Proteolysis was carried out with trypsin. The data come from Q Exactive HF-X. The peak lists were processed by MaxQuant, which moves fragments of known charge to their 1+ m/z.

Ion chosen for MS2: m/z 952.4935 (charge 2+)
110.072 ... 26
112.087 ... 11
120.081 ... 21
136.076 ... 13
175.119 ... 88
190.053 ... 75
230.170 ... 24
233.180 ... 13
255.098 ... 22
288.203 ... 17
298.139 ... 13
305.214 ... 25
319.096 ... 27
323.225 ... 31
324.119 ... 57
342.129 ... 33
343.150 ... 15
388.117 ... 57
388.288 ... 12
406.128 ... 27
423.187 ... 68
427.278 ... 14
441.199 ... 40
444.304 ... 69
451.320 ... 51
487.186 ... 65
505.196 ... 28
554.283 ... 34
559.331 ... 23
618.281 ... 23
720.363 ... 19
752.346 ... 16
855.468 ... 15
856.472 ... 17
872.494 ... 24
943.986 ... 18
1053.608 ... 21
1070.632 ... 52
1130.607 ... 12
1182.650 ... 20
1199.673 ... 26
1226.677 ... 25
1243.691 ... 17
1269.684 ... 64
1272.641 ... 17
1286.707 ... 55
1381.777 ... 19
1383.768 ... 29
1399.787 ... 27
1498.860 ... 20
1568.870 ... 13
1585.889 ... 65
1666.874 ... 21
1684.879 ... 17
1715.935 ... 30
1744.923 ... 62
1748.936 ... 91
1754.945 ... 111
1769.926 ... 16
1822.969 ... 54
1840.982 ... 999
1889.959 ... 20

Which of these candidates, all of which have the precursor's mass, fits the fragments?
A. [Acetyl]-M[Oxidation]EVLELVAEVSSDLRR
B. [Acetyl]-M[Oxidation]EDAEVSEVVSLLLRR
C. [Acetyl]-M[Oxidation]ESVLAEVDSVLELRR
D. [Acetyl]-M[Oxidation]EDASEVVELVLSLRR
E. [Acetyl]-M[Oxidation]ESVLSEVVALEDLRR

The answer is [Acetyl]-M[Oxidation]ESVLSEVVALEDLRR, option E. The number of matched b and y ions is 6 for A, 5 for B, 11 for C, 5 for D and 15 for E.

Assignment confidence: confident, 99%
Ion assignments: [(175.119, "y(1) +R"), (444.304, "y(3) +LR"), (559.331, "y(4) +D"), (872.494, "y(7) +ALE"), (1070.632, "y(9) +VV"), (1199.673, "y(10) +E"), (1286.707, "y(11) +S"), (1399.787, "y(12) +L"), (1498.860, "y(13) +V"), (1585.889, "y(14) +S"), (190.053, "b(1) +[Acetyl]-M[Oxidation]"), (319.096, "b(2) +E"), (406.128, "b(3) +S"), (505.196, "b(4) +V"), (618.281, "b(5) +L"), (427.278, "y(3)-NH3"), (855.468, "y(7)-NH3"), (1053.608, "y(9)-NH3"), (1182.650, "y(10)-NH3"), (1269.684, "y(11)-NH3"), (1381.777, "y(12)-H2O"), (1568.870, "y(14)-NH3"), (255.098, "b(2)-CH4SO"), (342.129, "b(3)-CH4SO"), (388.117, "b(3)-H2O"), (441.199, "b(4)-CH4SO"), (487.186, "b(4)-H2O"), (554.283, "b(5)-CH4SO"), (943.986, "prec-NH3^2+"), (112.087, "imm R-NH3"), (856.472, "y(7)-NH3 13C")]